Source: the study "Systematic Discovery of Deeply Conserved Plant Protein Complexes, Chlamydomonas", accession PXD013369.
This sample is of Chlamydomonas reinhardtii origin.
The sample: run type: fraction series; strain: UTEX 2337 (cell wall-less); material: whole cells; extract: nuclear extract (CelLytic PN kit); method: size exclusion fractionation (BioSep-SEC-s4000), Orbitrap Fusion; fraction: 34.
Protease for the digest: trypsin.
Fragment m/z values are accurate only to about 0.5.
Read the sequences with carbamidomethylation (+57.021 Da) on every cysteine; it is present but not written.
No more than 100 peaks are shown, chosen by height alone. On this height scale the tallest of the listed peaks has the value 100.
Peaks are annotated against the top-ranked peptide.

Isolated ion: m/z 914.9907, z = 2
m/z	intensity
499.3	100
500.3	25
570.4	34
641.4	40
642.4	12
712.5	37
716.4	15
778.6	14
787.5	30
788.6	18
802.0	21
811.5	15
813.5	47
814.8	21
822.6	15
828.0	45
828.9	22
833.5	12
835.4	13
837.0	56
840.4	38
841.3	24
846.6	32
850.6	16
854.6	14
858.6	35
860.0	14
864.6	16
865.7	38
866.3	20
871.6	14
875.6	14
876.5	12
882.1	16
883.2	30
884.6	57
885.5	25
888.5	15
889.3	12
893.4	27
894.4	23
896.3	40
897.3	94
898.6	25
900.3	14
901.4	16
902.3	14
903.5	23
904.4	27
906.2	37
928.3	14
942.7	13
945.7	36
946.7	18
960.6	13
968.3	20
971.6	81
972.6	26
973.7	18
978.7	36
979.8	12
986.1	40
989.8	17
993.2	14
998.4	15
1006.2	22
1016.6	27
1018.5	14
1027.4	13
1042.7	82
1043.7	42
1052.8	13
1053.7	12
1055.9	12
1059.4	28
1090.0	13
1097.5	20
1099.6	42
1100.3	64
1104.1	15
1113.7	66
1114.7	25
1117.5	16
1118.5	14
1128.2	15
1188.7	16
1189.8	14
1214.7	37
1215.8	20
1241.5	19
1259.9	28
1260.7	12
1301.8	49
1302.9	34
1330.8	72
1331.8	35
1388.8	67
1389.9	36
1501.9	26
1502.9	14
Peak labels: y4 at 499.3, y5 +A at 570.4, y6 +A at 641.4, y7 +A at 712.5, y8 +T at 813.5, y9 +A at 884.6, y10 +S at 971.6, y11 +A at 1042.7, y12 +A at 1113.7, y13 +T at 1214.7, y14 +S at 1301.8, y15 +S at 1388.8, y16 +L at 1501.9, b7 at 716.4, b8 +A at 787.5, b9 +A at 858.6, b10 +S at 945.7, b11 +A at 1016.6, b13 +TA at 1188.7, b14 +A at 1259.9, b15 +A at 1330.8, parent-H2O^2 at 906.2, y4 13C at 500.3, y6 13C at 642.4, b8 13C at 788.6, y9 13C at 885.5, b10 13C at 946.7, y10 13C at 972.6, y11 13C at 1043.7, y12 13C at 1114.7, b13 13C at 1189.8, y13 13C at 1215.8, b14 13C at 1260.7, y14 13C at 1302.9, b15 13C at 1331.8, y15 13C at 1389.9, y16 13C at 1502.9
Possible identities:
#1 KAQLSSTAASATAAAPVQR - confident, 99%
Modifications: none
Molecular formula: C76H133N25O27
Intensity explained: 49%
Bond coverage: 13 of 18
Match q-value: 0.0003
Neutral mass: 1827.967 Da
Stretches of unproven order: K1-Q3, P16-R19